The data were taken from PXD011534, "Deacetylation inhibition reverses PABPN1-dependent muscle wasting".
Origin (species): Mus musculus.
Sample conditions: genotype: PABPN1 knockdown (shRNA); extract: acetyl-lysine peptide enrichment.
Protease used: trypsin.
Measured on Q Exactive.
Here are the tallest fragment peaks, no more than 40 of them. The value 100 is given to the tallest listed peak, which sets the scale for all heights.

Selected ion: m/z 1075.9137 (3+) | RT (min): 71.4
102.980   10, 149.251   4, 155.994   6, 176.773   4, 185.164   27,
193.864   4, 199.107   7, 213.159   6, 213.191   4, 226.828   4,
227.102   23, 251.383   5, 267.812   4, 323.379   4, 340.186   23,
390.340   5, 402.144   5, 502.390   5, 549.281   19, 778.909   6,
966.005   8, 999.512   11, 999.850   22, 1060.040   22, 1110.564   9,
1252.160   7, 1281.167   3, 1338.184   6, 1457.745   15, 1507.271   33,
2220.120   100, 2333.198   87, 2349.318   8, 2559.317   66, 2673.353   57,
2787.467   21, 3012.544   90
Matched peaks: [(185.164, "a2"), (199.107, "internal-PT"), (213.159, "b2"), (227.102, "internal-PE"), (340.186, "internal-IPE"), (549.281, "y4"), (778.909, "y14 2+"), (966.005, "y17 2+"), (1060.040, "y19 2+"), (1110.564, "y20 2+"), (1252.160, "y22 2+"), (1457.745, "y13"), (1507.271, "y27 2+"), (2220.120, "y20"), (2333.198, "y21"), (2787.467, "y25")]
Assignment: VIPELNGK[Acetyl]LTGMAFRVPTPNVSVVDLTC[Carbamidomethyl]R
How sure: highly likely, 90%
Not ruled out: none close
Mods: acetylation on K8 and carbamidomethylation on C28
Calculated mass: 3224.7050 Da
Bond coverage: 10 of 28
Precursor neutral mass: 3224.719 Da
Stretches of unproven order: V1-I2, P3-E4, L5-G7, G11-M12, A13-R15, P17-D25, L26-R29